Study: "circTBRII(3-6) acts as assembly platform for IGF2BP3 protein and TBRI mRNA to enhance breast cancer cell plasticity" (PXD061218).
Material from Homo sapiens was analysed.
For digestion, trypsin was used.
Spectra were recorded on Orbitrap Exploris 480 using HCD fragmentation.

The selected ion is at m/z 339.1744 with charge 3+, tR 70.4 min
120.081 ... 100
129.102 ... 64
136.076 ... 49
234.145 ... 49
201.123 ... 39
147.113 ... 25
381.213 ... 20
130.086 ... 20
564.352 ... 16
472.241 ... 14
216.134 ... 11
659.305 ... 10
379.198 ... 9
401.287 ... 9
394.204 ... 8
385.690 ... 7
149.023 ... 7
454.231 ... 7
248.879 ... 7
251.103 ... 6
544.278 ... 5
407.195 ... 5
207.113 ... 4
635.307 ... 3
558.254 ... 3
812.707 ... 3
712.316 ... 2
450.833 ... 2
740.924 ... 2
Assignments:
  120.08 F immonium
  129.10 y1-H2O
  130.09 y1-NH3
  136.08 Y immonium
  147.11 y1
  201.12 a2
  216.13 y2-H2O
  234.15 y2
  381.21 y3
  385.69 y6-NH3(2+)
  394.20 y6(2+)
  407.20 internal-KDY
  454.23 b4-H2O
  472.24 b4
  544.28 y4
  635.31 b5
  659.31 y5
Matches:
#1 DLKDYFSK (confidence 0.99)
Chemical formula: C47H70N10O15
Monoisotopic mass: 1014.5022 Da
Mass error: -0.8 ppm
Backbone bonds with an ion: 6 of 7
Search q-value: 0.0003
From protein: Heterogeneous nuclear ribonucleoprotein D0 (HNRNPD, Q14103)
Species: Homo sapiens
Order not shown by the fragments: D1-L2